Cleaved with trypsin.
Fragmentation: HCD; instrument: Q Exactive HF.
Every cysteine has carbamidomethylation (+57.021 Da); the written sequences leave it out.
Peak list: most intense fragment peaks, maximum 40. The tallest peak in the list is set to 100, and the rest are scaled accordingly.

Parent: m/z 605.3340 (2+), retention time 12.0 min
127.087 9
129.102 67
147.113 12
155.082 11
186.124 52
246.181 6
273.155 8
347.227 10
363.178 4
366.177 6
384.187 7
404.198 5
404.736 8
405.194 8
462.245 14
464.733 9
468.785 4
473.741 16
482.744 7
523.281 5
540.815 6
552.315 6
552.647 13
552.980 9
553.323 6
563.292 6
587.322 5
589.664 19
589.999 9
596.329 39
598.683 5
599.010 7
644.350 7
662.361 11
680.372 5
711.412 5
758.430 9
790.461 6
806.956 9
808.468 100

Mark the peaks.
y1 +K 147.113 | y2 +V 246.181 | y3 +T 347.227 | y7 711.412 | y8 +P 808.468 | y8²⁺ 404.736 | y9²⁺ +K 468.785 | y11²⁺ +SG 540.815 | b10²⁺ 482.744 | y1-H2O 129.102 | y8-H2O 790.461 | b4-H2O 384.187 | b10-H2O²⁺ 473.741 | b11-H2O²⁺ 523.281 | prec-H2O²⁺ 596.329 | int(PG-CO) 127.087 | int(PG) 155.082 | int(GK) 186.124 | int(SGK) 273.155 | int(PGAH) 363.178 | int(PGAHV) 462.245 | int(PGAHVT) 563.292

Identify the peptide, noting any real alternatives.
{"ESGKPGAHVTVK": "99%"}

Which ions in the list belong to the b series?
b10.